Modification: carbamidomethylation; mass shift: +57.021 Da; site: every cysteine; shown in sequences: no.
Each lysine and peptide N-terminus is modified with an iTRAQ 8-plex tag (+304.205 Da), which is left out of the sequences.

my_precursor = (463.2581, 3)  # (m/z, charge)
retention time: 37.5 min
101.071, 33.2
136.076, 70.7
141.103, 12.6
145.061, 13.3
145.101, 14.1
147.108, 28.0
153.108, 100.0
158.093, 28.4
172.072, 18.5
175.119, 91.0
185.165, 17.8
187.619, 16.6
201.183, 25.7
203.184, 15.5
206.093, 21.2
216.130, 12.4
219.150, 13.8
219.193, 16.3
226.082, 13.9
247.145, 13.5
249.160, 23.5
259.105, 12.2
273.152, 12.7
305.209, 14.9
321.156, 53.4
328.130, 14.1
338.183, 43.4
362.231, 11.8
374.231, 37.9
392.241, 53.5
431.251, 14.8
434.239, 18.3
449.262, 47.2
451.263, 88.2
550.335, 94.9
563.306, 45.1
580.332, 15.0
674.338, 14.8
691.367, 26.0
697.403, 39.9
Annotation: 101.071: immonium Q, 136.076: immonium Y, 158.093: y1-NH3, 172.072: int. GN, 175.119: y1, 219.150: int. FV-CO, 247.145: int. FV, 321.156: y2-NH3, 338.183: y2, 392.241: b1, 431.251: b2-H2O, 434.239: y3-NH3, 449.262: b2, 451.263: y3, 550.335: y4, 563.306: b3, 674.338: b4-NH3, 691.367: b4, 697.403: y5
Matches: {"SGNQFVLYR": "high, 99%"}
Modifications: only the fixed ones | Formula: C56[13C]7H98N17[15N]O17 | Monoisotopic mass: 1386.7563 Da | Bonds covered: 8 of 8 | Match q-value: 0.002 | Observed mass: 1386.752 Da

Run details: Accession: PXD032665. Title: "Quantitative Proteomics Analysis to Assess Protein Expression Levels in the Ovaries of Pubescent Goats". The sample was taken from Capra hircus. Experimental condition: strain: Anhui white goat; material: ovary; itraq mix: prepubertal and pubertal ovaries. The proteins underwent trypsin digestion. The mass spectrometer used for acquisition was Q Exactive HF.